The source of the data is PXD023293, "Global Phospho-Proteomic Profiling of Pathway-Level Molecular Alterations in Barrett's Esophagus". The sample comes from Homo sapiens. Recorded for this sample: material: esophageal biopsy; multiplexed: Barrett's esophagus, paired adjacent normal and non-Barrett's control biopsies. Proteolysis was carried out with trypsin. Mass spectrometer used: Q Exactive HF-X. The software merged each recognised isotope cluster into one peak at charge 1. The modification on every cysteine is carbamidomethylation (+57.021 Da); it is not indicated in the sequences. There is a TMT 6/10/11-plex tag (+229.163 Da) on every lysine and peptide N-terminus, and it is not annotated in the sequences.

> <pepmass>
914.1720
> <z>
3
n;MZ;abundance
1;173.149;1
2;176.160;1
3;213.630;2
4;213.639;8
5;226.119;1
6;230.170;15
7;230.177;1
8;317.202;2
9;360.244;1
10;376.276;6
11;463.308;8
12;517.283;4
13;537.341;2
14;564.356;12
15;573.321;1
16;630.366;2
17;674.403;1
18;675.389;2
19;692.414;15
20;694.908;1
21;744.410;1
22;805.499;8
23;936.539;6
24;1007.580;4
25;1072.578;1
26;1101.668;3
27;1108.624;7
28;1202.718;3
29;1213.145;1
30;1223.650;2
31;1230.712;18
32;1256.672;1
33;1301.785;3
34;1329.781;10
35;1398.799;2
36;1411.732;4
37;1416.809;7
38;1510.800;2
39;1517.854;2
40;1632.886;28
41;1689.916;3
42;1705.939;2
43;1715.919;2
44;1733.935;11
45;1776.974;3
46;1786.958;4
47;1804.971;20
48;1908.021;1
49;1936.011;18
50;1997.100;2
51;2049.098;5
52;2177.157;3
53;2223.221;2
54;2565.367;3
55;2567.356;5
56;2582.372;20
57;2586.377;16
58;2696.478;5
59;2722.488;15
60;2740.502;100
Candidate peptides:
#1 SAELNKEVSTN[Deamidated]TAMIQTSK, 99%
Modified residues: deamidation on N11
Intensity explained: 80%
Cleavages seen: 17 of 18
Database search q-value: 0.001
From protein: Keratin, type I cytoskeletal 13 (KRT13, P13646)
Position in protein: 300-318
Neutral mass: 2739.494 Da
Fragment assignments: 230.170 = tag ion; 317.202 = b1; 360.244 = a2; 376.276 = y1; 463.308 = y2; 517.283 = b3; 564.356 = y3; 630.366 = b4; 674.403 = y4-H2O; 675.389 = y4-NH3; 692.414 = y4; 744.410 = b5; 805.499 = y5; 936.539 = y6; 1007.580 = y7; 1101.668 = b6; 1108.624 = y8; 1202.718 = a7; 1223.650 = y9; 1230.712 = b7; 1301.785 = a8; 1329.781 = b8; 1398.799 = b9-H2O; 1411.732 = y11; 1416.809 = b9; 1510.800 = y12; 1517.854 = b10; 1632.886 = b11; 1705.939 = a12; 1715.919 = b12-H2O; 1733.935 = b12; 1776.974 = a13; 1786.958 = b13-H2O; 1804.971 = b13; 1908.021 = a14; 1936.011 = b14; 1997.100 = y14; 2049.098 = b15; 2177.157 = b16; 2740.502 = precursor